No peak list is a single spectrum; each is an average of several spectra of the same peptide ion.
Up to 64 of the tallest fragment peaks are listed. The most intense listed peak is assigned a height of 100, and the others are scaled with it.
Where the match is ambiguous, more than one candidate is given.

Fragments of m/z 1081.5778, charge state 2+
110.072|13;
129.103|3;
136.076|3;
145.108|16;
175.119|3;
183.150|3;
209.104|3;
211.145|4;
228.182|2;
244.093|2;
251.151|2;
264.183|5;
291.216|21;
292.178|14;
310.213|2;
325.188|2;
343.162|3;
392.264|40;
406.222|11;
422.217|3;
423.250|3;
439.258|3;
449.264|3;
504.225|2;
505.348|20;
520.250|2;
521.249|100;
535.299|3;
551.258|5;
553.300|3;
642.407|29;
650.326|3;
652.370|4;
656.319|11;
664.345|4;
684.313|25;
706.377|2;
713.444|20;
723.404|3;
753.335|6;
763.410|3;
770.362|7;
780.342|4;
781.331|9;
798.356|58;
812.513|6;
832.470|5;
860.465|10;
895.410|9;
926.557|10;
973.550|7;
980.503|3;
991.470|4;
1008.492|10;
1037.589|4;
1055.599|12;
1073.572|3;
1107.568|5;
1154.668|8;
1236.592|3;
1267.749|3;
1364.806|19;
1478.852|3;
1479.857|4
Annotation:
291.22  y1 +K(itraq4)
392.26  y2 +T
505.35  y3 +I
642.41  y4 +H
713.44  y5 +A
812.51  y6 +V
926.56  y7 +N
1055.60  y8 +E
1154.67  y9 +V
1267.75  y10 +L
1364.81  y11 +P
1478.85  y12 +N
292.18  b1 +(itraq4)-F
406.22  b2 +N
521.25  b3 +D
684.31  b4 +Y
798.36  b5 +N
895.41  b6 +P
1008.49  b7 +L
1107.57  b8 +V
1037.59  y8-H2O
504.23  b3-NH3
780.34  b5-H2O
781.33  b5-NH3
991.47  b7-NH3
264.18  a1
656.32  a4
770.36  a5
980.50  a7
183.15  internal-PL-CO
209.10  internal-AH
211.15  internal-PL
244.09  internal-EN
251.15  internal-HI
310.21  internal-PLV
325.19  internal-NPL
343.16  internal-VEN
422.22  internal-NVAH
439.26  internal-PLVE
553.30  internal-PLVEN
652.37  internal-PLVENV
110.07  imm(H)
136.08  imm(Y)
145.11  tag ion
1479.86  y12 M+1
Possible identities:
- (itraq4)-FNDYNPLVENVAHITK(itraq4) (99%)
Calculated mass: 2161.1411 Da
Cleavages seen: 15 of 15
Order not shown by the fragments: none

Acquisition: The sample was taken from Plasmodium falciparum. The technique used to fragment the peptides was HCD.